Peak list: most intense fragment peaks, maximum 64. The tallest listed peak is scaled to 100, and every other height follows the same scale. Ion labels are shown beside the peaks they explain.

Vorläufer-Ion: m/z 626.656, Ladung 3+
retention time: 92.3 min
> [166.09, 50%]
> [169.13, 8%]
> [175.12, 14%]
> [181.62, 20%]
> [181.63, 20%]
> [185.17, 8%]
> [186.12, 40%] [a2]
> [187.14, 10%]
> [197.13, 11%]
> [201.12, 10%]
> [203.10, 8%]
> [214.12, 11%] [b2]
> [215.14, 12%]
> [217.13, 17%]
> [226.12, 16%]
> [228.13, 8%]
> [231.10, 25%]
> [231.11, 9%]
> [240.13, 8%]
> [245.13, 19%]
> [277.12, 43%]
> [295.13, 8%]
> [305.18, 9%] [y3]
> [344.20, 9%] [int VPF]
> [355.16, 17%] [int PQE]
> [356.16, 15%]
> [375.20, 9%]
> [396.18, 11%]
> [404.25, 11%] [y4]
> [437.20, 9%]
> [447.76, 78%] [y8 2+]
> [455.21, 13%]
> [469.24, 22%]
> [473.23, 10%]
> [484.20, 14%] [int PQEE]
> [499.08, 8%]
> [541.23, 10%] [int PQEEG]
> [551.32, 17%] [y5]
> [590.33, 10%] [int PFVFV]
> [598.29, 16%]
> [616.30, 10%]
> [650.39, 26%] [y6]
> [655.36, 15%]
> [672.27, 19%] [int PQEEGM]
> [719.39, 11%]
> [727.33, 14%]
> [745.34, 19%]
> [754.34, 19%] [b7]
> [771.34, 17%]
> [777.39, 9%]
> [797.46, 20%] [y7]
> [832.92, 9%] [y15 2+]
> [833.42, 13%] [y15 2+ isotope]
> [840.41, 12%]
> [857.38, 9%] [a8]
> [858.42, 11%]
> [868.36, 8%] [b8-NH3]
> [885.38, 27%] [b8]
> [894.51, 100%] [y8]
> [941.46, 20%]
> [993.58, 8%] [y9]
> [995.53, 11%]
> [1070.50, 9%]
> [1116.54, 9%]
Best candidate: NVPQEEGMVPFVFVGTK 99%
Intensity explained: 45% | Protein: Synaptic functional regulator FMR1 isoform X16 (Fmr1, A0A9J7K1G2) | Protein positions: 325-341 | Species: Cricetulus griseus | Observed mass: 1876.946 Da

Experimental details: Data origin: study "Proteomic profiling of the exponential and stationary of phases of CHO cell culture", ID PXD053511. The sample is from Cricetulus griseus. Conditions of this sample: strain: CHO-K1GS (non-antibody producing); material: cell pellet; medium: CD FortiCHO with 4 mM L-glutamine; treatment: cycloheximide before harvest; dose: 100 µg/ml for 5 min; time: 96 h (exponential phase). Protein cleavage by trypsin. Fragmentation: HCD; instrument: Orbitrap Eclipse.